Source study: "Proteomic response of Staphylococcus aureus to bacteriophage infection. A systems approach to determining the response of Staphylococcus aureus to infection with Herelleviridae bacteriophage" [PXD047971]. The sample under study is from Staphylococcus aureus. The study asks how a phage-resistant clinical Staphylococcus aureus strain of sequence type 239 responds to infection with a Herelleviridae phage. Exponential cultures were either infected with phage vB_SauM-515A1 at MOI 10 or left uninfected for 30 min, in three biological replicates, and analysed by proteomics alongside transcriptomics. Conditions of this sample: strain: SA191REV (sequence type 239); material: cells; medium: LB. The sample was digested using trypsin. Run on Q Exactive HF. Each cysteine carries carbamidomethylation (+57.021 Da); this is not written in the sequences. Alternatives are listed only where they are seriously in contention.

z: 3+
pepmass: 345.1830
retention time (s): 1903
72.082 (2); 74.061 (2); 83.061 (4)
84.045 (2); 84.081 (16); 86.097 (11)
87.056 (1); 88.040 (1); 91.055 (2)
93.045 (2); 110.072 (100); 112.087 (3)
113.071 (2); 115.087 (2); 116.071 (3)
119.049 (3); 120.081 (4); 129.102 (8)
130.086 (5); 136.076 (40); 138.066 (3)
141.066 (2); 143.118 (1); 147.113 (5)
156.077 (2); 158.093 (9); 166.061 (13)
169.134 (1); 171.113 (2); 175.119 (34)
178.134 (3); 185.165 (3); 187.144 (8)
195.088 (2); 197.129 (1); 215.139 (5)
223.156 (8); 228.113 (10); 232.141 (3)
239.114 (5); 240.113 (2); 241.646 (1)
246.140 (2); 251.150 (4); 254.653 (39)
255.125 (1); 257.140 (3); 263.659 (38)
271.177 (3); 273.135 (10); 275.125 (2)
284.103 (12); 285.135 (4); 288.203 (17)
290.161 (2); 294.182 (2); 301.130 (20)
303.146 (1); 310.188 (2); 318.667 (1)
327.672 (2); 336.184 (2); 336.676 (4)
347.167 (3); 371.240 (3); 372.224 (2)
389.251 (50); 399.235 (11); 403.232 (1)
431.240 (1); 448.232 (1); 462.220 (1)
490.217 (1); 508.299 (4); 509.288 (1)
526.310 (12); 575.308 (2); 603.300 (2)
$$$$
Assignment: HIGGTHHFK [high, 95%]
Modified residues: none; Calculated monoisotopic mass: 1032.5253 Da; Precursor error: +1.8 ppm; Backbone bonds with an ion: 4 of 8; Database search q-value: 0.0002; Measured neutral mass: 1032.527 Da; Residues the ladder does not order: H1-I2, G3-H6
Labelled peaks: 74.061 = y1++, 84.081 = imm K-NH3, 86.097 = imm L/I, 110.072 = imm H, 120.081 = imm F, 129.102 = y1-H2O+, 130.086 = y1-NH3+, 147.113 = y1+, 223.156 = a2+, 251.150 = b2+, 290.161 = b3-H2O+, 294.182 = y2+, 431.240 = y3+, 448.232 = b5-H2O+, 575.308 = a6+, 603.300 = b6+